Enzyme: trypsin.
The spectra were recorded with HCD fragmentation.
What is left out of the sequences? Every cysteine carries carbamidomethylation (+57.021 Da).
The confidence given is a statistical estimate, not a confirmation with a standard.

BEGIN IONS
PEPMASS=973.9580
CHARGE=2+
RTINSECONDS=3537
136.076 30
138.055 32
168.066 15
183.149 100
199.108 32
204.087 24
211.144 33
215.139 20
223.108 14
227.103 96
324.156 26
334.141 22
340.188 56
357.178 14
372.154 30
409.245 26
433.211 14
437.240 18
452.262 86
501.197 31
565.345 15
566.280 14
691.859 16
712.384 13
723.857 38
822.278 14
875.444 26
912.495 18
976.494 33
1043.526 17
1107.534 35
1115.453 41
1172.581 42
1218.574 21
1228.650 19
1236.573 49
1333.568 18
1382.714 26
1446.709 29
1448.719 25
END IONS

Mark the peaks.
mz,ion
136.076,imm(Y)
324.156,internal PEP
340.188,internal EPI
372.154,b3
437.240,internal PEPI
452.262,y4
501.197,b4
565.345,y5
566.280,internal PEPIE
691.859,y12-CH4SO^2+
712.384,y6
723.857,y12^2+
875.444,y7
912.495,y8-CH4SO
976.494,y8
1043.526,y9-CH4SO
1107.534,y9
1172.581,y10-CH4SO
1236.573,y10
1382.714,y12-CH4SO
1446.709,y12

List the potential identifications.
[Gln->pyro-Glu]-QYPEPIEMTYM[Oxidation]LPAHK (confidence 99%)

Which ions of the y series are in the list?
y4, y5, y6, y7, y8, y9, y10 and y12.

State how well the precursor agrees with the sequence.
+3.1 ppm, based on a calculated m/z of 973.9550.

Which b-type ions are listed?
b3 and b4.

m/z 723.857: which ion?
The peak at m/z 723.857 belongs to y12^2+, i.e. the last 12 residues (PIEMTYMLPAHK), charge 2+.